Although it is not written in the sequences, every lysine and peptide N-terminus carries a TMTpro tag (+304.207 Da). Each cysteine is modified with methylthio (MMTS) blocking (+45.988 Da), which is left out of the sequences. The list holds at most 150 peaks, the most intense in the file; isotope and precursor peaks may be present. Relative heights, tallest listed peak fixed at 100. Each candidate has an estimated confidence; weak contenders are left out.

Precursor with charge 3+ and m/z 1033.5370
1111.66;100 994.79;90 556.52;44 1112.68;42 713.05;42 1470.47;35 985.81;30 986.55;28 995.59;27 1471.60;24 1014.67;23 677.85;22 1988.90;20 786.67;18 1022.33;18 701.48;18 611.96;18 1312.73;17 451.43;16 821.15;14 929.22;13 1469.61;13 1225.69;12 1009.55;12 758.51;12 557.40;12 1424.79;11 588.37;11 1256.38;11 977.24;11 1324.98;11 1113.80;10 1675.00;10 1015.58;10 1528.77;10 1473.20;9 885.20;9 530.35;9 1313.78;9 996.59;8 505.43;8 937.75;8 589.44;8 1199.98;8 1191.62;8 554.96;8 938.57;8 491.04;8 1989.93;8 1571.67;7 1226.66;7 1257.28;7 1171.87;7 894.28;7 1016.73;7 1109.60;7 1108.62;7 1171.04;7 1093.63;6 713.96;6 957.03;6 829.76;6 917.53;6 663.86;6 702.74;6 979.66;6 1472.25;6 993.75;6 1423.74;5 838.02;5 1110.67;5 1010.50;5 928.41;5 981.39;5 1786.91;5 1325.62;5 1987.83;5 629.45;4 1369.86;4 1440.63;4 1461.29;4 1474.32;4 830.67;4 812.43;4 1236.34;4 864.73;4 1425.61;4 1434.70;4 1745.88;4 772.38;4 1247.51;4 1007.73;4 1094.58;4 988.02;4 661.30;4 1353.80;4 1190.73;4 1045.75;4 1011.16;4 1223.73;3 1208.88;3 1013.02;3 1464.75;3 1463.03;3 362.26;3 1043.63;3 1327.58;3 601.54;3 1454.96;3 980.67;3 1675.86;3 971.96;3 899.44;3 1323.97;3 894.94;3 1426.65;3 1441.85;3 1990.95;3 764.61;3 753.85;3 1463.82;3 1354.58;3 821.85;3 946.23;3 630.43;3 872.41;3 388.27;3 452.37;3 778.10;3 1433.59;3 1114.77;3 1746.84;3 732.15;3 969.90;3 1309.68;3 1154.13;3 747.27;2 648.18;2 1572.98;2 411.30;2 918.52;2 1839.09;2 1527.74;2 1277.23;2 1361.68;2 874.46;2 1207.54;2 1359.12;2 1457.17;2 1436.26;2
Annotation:
b1 362.26
y1 451.43
y1 M+1 452.37
b8 2+ 505.43
b3 530.35
y7 2+ 556.52
y2 588.37
b10 2+ 611.96
b4 629.45
b11 2+ 677.85
y3 701.48
b12 2+ 713.05
b5 758.51
b13 2+ 786.67
b14-H2O 2+ 821.15
y12 2+ 838.02
b7 872.41
b15-H2O 2+ 885.20
y5 917.53
y5 M+1 918.52
b16 2+ 937.75
b17 2+ 994.79
b8 1009.55
b8 M+1 1010.50
y6 1014.67
y6 M+1 1015.58
y16 2+ 1045.75
y7-H2O 1093.63
y7-H2O M+1 1094.58
b9 1108.62
y7 1111.66
y7 M+1 1112.68
y8 1225.69
b22 2+ 1256.38
y9 1312.73
y9 M+1 1313.78
b23 2+ 1324.98
b11 1353.80
y10-NH3 1423.74
b12 1424.79
b12 M+1 1425.61
y11 1527.74
y12 1675.00
y12 M+1 1675.86
y13 1745.88
y13 M+1 1746.84
b15 1786.91
Candidate peptides:
1) GPAVEGGHVNMAFSQSNPPSELHK (0.99)
PTMs: only the fixed ones
Elemental formula: C123[13C]14H214N34[15N]4O41S
Precursor mass error: -0.3 ppm
Explained intensity: 52%
Residues whose order the peaks leave open: P2-A3, S14-Q15, S20-E21

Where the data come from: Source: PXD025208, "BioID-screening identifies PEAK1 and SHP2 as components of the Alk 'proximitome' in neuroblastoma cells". Sample organism: Homo sapiens. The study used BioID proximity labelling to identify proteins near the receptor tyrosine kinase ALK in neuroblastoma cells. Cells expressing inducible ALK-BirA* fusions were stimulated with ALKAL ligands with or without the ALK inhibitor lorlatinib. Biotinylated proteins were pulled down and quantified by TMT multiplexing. Sample details: strain: neuroblastoma cell line expressing inducible ALK-BirA*; material: cells; extract: streptavidin pull-down of biotinylated proteins. The sample was digested using trypsin. Data were collected with CID fragmentation on Orbitrap Fusion Lumos. Fragment tolerance: 0.5 m/z.